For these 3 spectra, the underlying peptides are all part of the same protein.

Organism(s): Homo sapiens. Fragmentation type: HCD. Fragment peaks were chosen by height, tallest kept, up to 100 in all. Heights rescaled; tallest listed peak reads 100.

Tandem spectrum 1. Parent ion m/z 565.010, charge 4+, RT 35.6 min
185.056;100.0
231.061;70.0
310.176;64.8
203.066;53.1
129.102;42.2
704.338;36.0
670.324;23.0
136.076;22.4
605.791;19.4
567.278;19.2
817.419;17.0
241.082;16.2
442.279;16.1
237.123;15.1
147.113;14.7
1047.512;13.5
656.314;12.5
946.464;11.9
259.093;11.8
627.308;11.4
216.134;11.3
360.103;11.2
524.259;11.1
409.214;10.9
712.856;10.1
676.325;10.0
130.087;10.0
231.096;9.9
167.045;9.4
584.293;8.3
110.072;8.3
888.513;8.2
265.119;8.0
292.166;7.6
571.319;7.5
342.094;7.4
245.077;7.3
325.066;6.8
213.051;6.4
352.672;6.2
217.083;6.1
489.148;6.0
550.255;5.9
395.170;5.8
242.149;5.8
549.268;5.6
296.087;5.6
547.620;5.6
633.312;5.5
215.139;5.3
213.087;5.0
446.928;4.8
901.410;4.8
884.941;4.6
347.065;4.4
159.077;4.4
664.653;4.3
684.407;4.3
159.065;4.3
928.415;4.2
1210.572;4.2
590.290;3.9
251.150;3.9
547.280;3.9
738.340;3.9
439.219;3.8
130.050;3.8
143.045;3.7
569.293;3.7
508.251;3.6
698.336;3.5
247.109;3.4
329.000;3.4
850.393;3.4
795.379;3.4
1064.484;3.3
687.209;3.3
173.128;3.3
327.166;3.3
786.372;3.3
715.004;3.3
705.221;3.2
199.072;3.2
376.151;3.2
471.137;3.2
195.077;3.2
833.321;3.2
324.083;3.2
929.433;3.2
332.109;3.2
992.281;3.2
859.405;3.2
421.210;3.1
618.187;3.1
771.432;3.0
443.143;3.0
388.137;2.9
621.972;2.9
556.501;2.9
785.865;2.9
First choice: DDEEESKLTYTEIHQEYK 99%
Annotation: 147.113 y1, 310.176 y2, 439.219 y3, 567.278 y4, 704.338 y5, 352.672 y5^2+, 817.419 y6, 409.214 y6^2+, 946.464 y7, 1047.512 y8, 524.259 y8^2+, 1210.572 y9, 605.791 y9^2+, 656.314 y10^2+, 712.856 y11^2+, 547.280 y13^3+, 884.941 y14^2+, 633.312 y15^3+, 676.325 y16^3+, 231.061 b2, 360.103 b3, 489.148 b4, 618.187 b5, 705.221 b6, 833.321 b7, 129.102 y1-18, 130.087 y1-17, 292.166 y2-18, 421.210 y3-18, 549.268 y4-18, 550.255 y4-17, 929.433 y7-17, 213.051 b2-18, 342.094 b3-18, 471.137 b4-18, 687.209 b6-18, 203.066 a2, 332.109 a3, 199.072 int. ES-18, 213.087 int. TE-18, 215.139 int. LT, 216.134 int. SK, 217.083 int. ES, 231.096 int. TE, 237.123 int. TY-28, 241.082 int. EE-18, 245.077 int. DE, 247.109 int. TY-18, 251.150 int. IH, 259.093 int. EE, 265.119 int. TY, 388.137 int. EEE, 395.170 int. HQE, 508.251 int. EIHQ, 110.072 immonium H, 136.076 immonium Y

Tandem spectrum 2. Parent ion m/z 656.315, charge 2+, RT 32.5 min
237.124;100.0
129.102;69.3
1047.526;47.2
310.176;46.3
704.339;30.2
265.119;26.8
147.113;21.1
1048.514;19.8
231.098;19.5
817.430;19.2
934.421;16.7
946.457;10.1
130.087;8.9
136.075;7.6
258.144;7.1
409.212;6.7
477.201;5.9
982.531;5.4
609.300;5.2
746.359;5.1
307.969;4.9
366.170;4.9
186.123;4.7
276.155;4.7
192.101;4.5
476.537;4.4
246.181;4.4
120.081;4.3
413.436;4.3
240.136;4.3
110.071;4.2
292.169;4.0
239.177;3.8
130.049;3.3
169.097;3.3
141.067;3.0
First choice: TYTEIHQEYK 99%
Annotation: 147.113 y1, 310.176 y2, 704.339 y5, 817.430 y6, 409.212 y6^2+, 946.457 y7, 1047.526 y8, 265.119 b2, 366.170 b3, 129.102 y1-18, 130.087 y1-17, 477.201 b4-18, 237.124 a2, 231.098 int. TE, 110.071 immonium H, 136.075 immonium Y

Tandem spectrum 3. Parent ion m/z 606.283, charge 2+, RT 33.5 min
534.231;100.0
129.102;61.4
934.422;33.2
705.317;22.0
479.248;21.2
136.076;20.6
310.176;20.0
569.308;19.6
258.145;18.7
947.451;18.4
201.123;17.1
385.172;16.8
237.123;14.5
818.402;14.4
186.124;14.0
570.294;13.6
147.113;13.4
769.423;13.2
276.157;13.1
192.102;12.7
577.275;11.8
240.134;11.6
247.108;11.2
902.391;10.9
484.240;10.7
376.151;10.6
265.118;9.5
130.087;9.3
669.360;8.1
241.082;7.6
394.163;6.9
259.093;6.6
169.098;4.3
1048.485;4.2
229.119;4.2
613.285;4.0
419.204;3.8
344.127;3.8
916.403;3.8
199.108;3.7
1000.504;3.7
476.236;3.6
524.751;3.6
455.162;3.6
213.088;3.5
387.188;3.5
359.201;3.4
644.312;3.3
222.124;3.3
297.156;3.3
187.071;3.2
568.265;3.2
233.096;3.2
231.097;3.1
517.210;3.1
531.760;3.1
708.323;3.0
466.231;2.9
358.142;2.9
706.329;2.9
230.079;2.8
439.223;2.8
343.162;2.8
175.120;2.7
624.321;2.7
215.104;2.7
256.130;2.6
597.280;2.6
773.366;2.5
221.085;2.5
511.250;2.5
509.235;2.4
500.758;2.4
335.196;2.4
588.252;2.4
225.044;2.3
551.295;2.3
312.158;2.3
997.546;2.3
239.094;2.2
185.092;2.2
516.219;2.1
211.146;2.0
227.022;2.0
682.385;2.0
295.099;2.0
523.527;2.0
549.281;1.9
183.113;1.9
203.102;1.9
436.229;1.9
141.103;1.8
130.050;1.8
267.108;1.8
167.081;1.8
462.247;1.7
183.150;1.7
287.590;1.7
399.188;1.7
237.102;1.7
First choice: YTEIHQ[+0.9840]EYK 99%
Annotation: 147.113 y1, 310.176 y2, 439.223 y3, 568.265 y4, 705.317 y5, 818.402 y6, 947.451 y7, 1048.485 y8, 524.751 y8^2+, 265.118 b2, 394.163 b3, 644.312 b5, 902.391 b7, 129.102 y1-18, 130.087 y1-17, 247.108 b2-18, 376.151 b3-18, 237.123 a2, 597.280 parent-18^2+, 509.235 int. EIHQ[+0.9840], 136.076 immonium Y

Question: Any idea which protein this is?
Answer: Cilia- and flagella-associated protein 36 (CFAP36, Q96G28).

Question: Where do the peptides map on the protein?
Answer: DDEEESKLTYTEIHQEYK (41-58), TYTEIHQEYK (49-58), YTEIHQEYK (50-58).

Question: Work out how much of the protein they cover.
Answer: The sequence coverage is 18 of 342 residues, equal to 5%.